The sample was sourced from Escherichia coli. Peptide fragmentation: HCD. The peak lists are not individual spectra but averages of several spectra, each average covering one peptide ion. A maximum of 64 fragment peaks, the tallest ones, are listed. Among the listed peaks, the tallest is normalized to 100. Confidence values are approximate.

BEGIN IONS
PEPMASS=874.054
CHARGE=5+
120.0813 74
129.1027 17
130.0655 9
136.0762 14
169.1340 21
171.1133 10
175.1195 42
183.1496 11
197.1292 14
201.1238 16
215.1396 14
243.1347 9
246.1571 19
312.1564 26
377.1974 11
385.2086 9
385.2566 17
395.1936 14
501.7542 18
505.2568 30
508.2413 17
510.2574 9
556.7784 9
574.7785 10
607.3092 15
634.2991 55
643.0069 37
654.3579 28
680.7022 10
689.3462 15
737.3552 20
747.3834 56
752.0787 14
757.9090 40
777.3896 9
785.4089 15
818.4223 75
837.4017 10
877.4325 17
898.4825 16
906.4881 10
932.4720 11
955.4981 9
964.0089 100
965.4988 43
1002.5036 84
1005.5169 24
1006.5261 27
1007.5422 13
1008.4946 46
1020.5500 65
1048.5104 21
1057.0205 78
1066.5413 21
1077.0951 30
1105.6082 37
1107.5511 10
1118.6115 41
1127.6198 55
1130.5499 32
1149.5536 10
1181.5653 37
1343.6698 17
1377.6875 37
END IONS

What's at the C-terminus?
Arginine, written R.

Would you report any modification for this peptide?
No, there is none to report.

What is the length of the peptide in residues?
Peptide length = 40 residues.

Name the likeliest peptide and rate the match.
NGDSRPLHKPTTPLPSLDLLTPPPSEVEPVDTFALEQMAR (99%)

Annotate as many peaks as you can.
m/z 120.0813: F immonium
m/z 169.1340: int. PV-CO
m/z 175.1195: y1
m/z 197.1292: int. PV
m/z 201.1238: int. SL
m/z 215.1396: int. LT
m/z 243.1347: int. LE
m/z 246.1571: y2
m/z 312.1564: int. PVD
m/z 377.1974: y3
m/z 505.2568: y4
m/z 508.2413: int. PPPSE
m/z 510.2574: int. PPSEV
m/z 607.3092: int. PPPSEV
m/z 634.2991: y5
m/z 643.0069: b18(3+)
m/z 680.7022: b19(3+)
m/z 689.3462: y12(2+)
m/z 747.3834: y6
m/z 752.0787: b21(3+)
m/z 757.9090: b14(2+)
m/z 818.4223: y7
m/z 877.4325: b8
m/z 906.4881: b17(2+)
m/z 955.4981: b18-NH3(2+)
m/z 964.0089: b18(2+)
m/z 965.4988: y8
m/z 1005.5169: b9
m/z 1006.5261: b9 isotope
m/z 1007.5422: b9 2nd isotope
m/z 1008.4946: y18(2+)
m/z 1020.5500: b19(2+)
m/z 1057.0205: y19(2+)
m/z 1066.5413: y9
m/z 1077.0951: b20(2+)
m/z 1107.5511: y20(2+)
m/z 1118.6115: b21-H2O(2+)
m/z 1127.6198: b21(2+)
m/z 1181.5653: y10
m/z 1377.6875: y12

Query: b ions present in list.
b8, b9, b14, b17, b18, b19, b20 and b21.

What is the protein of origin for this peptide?
DNA translocase FtsK (ftsK, P46889), residues 827 to 866.